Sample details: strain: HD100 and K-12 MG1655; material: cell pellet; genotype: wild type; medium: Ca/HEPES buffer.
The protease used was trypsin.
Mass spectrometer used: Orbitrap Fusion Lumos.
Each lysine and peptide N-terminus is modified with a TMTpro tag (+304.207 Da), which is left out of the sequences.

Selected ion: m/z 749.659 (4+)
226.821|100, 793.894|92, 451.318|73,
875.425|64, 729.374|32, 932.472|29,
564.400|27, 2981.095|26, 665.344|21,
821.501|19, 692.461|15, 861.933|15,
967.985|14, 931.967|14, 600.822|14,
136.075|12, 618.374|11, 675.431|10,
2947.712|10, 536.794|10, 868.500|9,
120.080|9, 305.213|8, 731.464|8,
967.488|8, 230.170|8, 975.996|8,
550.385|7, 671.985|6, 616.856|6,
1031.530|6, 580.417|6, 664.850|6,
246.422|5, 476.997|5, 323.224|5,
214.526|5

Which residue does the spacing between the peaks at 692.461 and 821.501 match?
With a residue mass of 129.043, glutamate (E) matches the gap of 129.040.

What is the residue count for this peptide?
Number of residues: 19.

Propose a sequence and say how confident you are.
{"QNFHLQQEQEYLAQLEQLK": "99%"}

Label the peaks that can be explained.
451.318 -> y1; 564.400 -> y2; 692.461 -> y3; 821.501 -> y4; 536.794 -> b6^2+; 600.822 -> b7^2+; 665.344 -> b8^2+; 729.374 -> b9^2+; 793.894 -> b10^2+; 875.425 -> b11^2+; 931.967 -> b12^2+; 967.488 -> b13^2+; 675.431 -> y3-NH3; 120.080 -> imm. F; 136.075 -> imm. Y; 305.213 -> intact tag; 932.472 -> b12^2+ iso1; 967.985 -> b13^2+ iso1

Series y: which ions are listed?
y1, y2, y3 and y4.

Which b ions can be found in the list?
b6, b7, b8, b9, b10, b11, b12 and b13.

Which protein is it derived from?
histidine kinase (Bd1506, Q6MMW7), residues 376 to 394.

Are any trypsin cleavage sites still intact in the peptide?
The peptide contains none.